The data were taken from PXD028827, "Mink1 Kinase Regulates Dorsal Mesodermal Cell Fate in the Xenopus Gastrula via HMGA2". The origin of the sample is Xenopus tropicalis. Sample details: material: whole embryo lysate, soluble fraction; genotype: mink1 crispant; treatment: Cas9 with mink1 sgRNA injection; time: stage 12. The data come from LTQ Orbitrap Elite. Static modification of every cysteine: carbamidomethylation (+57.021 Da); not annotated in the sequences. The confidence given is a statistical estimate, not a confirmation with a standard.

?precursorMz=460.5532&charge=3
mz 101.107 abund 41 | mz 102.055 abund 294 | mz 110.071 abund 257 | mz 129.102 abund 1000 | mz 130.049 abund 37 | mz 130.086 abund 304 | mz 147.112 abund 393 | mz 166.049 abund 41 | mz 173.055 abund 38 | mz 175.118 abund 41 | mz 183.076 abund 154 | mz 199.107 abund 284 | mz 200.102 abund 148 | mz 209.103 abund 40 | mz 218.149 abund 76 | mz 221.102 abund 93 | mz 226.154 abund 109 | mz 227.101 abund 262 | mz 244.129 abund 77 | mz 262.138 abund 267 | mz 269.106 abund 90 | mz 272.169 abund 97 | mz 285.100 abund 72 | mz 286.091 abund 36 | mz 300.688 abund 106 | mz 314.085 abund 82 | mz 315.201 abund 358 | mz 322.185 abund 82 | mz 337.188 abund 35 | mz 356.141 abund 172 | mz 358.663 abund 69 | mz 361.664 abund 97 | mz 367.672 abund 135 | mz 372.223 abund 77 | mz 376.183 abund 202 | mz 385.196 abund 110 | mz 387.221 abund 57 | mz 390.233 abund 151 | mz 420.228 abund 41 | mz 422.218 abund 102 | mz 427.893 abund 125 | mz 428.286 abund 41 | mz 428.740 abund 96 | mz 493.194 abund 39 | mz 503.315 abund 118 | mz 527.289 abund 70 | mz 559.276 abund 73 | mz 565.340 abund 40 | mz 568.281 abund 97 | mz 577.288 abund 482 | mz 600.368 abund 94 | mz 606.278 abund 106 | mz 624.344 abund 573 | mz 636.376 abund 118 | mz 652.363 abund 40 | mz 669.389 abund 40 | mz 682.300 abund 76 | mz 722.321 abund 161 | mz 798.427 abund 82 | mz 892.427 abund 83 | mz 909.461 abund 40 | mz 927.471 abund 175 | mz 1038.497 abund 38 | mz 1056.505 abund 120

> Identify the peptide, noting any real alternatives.
KPEEES(ph)PLKDK (very high, 99%)

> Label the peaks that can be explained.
{"129.102": "y1-H2O", "577.288": "y10-H3PO4++", "147.112": "y1", "130.086": "y1-NH3", "102.055": "Imm-E", "262.138": "y2", "927.471": "y8-H3PO4", "356.141": "PEE internal", "390.233": "y3", "427.893": "parent-H3PO4+++", "1056.505": "y9-H3PO4", "503.315": "y4", "226.154": "b2", "300.688": "y5++", "568.281": "b10-H3PO4++", "600.368": "y5", "798.427": "y7-H3PO4", "372.223": "y3-H2O", "244.129": "y2-H2O", "682.300": "b6-H3PO4", "101.107": "a1", "669.389": "y6-H3PO4", "337.188": "b3-H2O"}